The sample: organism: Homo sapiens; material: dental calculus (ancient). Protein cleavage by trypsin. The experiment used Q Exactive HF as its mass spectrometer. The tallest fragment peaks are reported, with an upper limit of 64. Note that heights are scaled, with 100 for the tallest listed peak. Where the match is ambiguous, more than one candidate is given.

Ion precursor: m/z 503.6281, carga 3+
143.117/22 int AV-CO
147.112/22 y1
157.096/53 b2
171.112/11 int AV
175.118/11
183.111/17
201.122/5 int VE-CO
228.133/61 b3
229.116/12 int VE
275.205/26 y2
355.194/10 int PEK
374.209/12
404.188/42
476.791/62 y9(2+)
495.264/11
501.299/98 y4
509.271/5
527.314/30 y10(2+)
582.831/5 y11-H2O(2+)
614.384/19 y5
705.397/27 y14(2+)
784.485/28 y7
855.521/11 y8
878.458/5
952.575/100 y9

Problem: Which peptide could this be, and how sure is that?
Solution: VGAVETPAGLLPEKK - 0.99

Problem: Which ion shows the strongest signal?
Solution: m/z 952.575 is identified as y9, representing the last 9 residues (PAGLLPEKK), charge 1+.

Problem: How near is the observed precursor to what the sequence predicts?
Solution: Calculated m/z: 503.6276; error: +1.0 ppm.

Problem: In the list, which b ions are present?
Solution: b2 and b3.

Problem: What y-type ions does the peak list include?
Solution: y1, y2, y4, y5, y7, y8, y9, y10 and y14.